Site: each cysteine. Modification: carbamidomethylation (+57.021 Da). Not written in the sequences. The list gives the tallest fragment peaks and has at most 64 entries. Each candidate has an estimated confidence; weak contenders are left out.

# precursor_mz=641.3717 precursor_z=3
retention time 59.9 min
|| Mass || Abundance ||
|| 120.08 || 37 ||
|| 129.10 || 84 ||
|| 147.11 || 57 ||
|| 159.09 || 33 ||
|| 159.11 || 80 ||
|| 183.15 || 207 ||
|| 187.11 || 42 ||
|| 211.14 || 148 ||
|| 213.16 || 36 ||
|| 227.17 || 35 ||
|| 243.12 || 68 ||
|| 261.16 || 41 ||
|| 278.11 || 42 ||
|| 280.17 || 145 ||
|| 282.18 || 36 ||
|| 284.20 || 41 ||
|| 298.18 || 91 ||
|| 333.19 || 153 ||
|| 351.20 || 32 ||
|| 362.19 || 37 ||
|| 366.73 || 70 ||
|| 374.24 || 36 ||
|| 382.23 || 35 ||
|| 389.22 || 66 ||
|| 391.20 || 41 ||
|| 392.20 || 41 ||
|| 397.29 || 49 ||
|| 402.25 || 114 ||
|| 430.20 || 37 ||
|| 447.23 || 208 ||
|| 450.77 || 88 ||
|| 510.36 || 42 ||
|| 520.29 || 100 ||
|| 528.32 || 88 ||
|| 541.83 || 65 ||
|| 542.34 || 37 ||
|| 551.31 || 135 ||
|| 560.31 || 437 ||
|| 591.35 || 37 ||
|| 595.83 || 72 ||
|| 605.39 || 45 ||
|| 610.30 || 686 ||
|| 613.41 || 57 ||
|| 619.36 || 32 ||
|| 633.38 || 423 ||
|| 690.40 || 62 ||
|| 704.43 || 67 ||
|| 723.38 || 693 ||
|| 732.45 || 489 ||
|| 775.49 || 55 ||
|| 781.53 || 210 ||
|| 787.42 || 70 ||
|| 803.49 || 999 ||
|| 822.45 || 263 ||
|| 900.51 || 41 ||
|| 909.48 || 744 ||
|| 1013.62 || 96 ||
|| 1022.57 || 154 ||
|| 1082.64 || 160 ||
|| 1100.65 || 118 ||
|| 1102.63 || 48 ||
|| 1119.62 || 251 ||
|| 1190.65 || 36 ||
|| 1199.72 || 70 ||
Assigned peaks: 147.11 -> y1 | 333.19 -> y2 | 447.23 -> y3 | 610.30 -> y4 | 723.38 -> y5 | 362.19 -> y5++ | 822.45 -> y6 | 909.48 -> y7 | 1022.57 -> y8 | 1119.62 -> y9 | 560.31 -> y9++ | 1190.65 -> y10 | 595.83 -> y10++ | 520.29 -> b4 | 633.38 -> b5 | 732.45 -> b6 | 366.73 -> b6++ | 803.49 -> b7 | 402.25 -> b7++ | 450.77 -> b8++ | 1013.62 -> b9 | 1100.65 -> b10 | 1199.72 -> b11 | 129.10 -> y1-H2O | 551.31 -> y9-H2O++ | 243.12 -> b2-NH3 | 1082.64 -> b10-H2O | 541.83 -> b10-H2O++ | 591.35 -> b11-H2O++ | 605.39 -> a5 | 775.49 -> a7 | 159.11 -> int SV-CO | 183.15 -> int PL-CO | 187.11 -> int SV | 211.14 -> int PL | 213.16 -> int IV | 227.17 -> int LI | 261.16 -> int FL | 278.11 -> int YN | 280.17 -> int PLS-H2O | 282.18 -> int APL | 284.20 -> int IVA | 298.18 -> int PLS | 374.24 -> int FLI | 391.20 -> int LYN | 392.20 -> int MFL | 120.08 -> imm F | 159.09 -> imm W
Hits:
1. KMFLIVAPLSVLYNWK - 99%
Mods: none | Formula: C95H148N20O20S | Backbone bonds with an ion: 12 of 15 | Precursor neutral mass: 1921.093 Da

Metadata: Sample conditions: run type: standard. Frag. method: HCD. The peptides are synthetic standards.